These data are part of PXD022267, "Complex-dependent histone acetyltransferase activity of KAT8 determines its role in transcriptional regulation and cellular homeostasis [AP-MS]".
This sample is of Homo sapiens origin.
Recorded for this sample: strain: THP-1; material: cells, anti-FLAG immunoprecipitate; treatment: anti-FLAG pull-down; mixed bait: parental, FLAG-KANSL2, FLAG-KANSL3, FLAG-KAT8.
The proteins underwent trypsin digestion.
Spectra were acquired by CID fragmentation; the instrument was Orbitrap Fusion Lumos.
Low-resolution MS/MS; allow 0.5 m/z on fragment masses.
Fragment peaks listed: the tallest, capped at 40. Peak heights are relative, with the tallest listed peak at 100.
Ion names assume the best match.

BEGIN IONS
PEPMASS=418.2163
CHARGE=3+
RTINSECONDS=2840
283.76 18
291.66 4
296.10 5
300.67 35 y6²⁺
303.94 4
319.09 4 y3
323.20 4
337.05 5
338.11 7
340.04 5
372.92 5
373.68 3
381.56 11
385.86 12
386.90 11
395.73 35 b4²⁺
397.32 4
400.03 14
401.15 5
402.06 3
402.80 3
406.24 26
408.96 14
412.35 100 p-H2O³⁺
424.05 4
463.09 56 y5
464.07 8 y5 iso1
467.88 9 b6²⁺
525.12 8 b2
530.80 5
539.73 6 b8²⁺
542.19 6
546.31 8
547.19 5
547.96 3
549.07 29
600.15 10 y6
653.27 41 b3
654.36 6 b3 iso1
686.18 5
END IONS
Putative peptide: (+304.21)-YGQHGSGSR (near certain)
Chemical formula: C46[13C]7H82N16[15N]2O17
Backbone bonds with an ion: 5 of 8
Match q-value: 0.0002
Organism: Homo sapiens
Precursor neutral mass: 1251.627 Da
Residues the ladder does not order: Y1-G2, G5-S6, G7-S8